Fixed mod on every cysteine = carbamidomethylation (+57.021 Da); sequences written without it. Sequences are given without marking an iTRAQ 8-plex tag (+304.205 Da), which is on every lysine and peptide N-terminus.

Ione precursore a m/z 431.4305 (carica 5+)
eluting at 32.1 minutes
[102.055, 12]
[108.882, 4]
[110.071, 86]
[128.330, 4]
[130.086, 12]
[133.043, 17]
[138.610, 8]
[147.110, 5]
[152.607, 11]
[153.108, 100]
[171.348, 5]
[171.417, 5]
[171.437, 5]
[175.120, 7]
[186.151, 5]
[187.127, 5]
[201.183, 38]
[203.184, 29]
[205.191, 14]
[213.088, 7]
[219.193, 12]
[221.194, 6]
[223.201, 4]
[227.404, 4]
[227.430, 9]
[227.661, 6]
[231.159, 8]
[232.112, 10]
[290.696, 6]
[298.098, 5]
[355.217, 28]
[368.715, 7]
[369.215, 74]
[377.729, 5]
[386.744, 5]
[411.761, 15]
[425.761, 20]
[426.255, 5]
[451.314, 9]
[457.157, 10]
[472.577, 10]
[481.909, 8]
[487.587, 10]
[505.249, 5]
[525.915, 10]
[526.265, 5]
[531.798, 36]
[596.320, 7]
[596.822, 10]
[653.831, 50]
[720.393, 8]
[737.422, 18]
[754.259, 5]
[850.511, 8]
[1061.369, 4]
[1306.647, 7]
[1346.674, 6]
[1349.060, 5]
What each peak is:
imm E	102.055
imm H	110.071
imm C(cam)	133.043
int. PD	213.088
b1^2	231.159
int. HC	298.098
b3^2	369.215
b4^2	425.761
y1	451.314
int. PDED	457.157
b9^3	481.909
b6^2	531.798
b7^2	596.320
b7^2 iso1	596.822
b8^2	653.831
b3-NH3	720.393
b3	737.422
b4	850.511
b8	1306.647
Best match: RFEIPDEDHCVK
Match probability: 0.99
Elemental formula: C80[13C]14H149N25[15N]2O28S
Calculated monoisotopic mass: 2152.1196 Da
Bonds covered: 8 of 11
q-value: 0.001
Protein match: Inositol polyphosphate 5-phosphatase OCRL (OCRL, A0A452EJJ3)
Observed mass: 2152.116 Da
Order not shown by the fragments: F2-E3, P5-D6, C10-V11

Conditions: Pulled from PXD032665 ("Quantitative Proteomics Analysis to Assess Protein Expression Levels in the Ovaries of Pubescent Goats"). Sampled organism(s): Capra hircus. Sample conditions: strain: Anhui white goat; material: ovary; itraq mix: prepubertal and pubertal ovaries. The peptides result from digestion with trypsin. Instrument used: Q Exactive HF.